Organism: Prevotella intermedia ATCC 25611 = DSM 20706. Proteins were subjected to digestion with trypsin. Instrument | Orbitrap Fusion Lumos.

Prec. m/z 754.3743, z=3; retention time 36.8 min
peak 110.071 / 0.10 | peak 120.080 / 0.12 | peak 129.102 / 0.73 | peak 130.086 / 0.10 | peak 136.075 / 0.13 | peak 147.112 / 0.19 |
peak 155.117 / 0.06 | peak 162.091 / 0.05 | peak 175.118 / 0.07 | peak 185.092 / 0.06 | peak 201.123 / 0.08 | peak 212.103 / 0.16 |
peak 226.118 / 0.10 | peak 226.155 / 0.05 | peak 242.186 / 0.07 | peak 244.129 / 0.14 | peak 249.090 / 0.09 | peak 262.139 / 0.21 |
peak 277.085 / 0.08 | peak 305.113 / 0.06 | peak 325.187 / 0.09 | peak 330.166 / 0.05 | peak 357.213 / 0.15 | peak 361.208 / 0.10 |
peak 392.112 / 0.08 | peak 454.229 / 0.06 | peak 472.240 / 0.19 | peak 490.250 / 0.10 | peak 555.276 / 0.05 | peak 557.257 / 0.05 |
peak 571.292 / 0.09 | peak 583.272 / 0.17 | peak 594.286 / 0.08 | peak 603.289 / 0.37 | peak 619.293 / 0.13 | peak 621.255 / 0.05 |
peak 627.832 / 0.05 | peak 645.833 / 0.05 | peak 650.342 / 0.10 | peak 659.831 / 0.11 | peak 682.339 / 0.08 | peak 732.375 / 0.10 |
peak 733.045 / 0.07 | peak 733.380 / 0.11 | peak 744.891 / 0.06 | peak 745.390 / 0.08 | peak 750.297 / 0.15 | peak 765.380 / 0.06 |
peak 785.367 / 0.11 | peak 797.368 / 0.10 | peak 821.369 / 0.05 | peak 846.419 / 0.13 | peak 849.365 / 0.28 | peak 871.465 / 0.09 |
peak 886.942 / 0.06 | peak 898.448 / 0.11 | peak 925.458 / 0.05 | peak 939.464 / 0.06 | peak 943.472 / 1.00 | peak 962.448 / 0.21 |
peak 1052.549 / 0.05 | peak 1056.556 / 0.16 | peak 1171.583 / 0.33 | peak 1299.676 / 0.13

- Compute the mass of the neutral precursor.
  Mass (neutral) 2260.101 Da, computed as (m/z − 1.00728) × 3.

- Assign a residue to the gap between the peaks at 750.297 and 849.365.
  The distance between the peaks is 99.068, which fits the residue mass of valine (V), 99.068.

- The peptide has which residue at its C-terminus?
  That is lysine (K).

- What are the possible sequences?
  M[Oxidation]EDKTEVIKDLPNIEEVDK (prob. 0.90)

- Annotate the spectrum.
  943.47: y8; 129.10: y1-H2O; 603.29: b10^2+; 1171.58: y10; 849.37: b7; 962.45: b8; 262.14: y2; 147.11: y1; 472.24: y8^2+; 583.27: internal PNIEE; 1056.56: y9; 212.10: internal PN; 357.21: internal IKD; 750.30: b6; 244.13: y2-H2O; 846.42: y7; 619.29: y5; 1299.68: y11; 733.38: precursor-CH4SO^3+ isotope; 785.37: b7-CH4SO; 898.45: b8-CH4SO; 659.83: b11^2+; 490.25: y4; 650.34: y11^2+; 130.09: y1-NH3; 361.21: y3; 732.38: y6; 325.19: internal LPN; 249.09: a2; 871.47: y15^2+; 682.34: internal PNIEEV; 594.29: b10-H2O^2+; 277.09: b2; 392.11: b3; 733.05: precursor-CH4SO^3+; 242.19: internal IK; 454.23: internal PNIE; 765.38: b13^2+; 925.46: y8-H2O; 821.37: a7; 330.17: internal TEV; 621.26: b5; 557.26: b5-CH4SO

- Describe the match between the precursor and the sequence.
  With a calculated m/z of 754.3788, the error comes to -5.9 ppm.

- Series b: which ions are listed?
  b2, b3, b5, b6, b7, b8, b10, b11 and b13.